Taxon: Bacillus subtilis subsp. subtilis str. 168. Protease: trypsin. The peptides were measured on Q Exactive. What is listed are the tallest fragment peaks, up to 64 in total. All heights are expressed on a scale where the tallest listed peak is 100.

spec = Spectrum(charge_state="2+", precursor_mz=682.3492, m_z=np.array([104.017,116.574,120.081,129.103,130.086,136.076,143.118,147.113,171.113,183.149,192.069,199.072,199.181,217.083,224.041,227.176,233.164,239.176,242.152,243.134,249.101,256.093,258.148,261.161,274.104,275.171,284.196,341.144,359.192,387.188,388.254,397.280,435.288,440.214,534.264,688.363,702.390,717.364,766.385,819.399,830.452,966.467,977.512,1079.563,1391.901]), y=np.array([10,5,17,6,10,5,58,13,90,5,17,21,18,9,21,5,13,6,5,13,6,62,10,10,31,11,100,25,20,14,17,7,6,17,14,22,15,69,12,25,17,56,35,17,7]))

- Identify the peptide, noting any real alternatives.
  1. DTGIFIPDQVMK | firm

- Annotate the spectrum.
  717.36 -> y6 | 256.09 -> b3-H2O | 977.51 -> y8 | 274.10 -> b3 | 341.14 -> PDQ internal | 199.07 -> b2-H2O | 359.19 -> a4 | 440.21 -> PDQV internal | 830.45 -> y7 | 120.08 -> imm F | 387.19 -> b4 | 534.26 -> b5 | 147.11 -> y1 | 130.09 -> y1-NH3 | 217.08 -> b2 | 129.10 -> y1-H2O

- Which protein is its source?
  Putative membrane protein YdgH (ydgH, P96706), residues 622 to 633.

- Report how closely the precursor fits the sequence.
  The deviation from the calculated m/z of 682.3499 is -1.1 ppm.

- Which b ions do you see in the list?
  b2, b3, b4 and b5.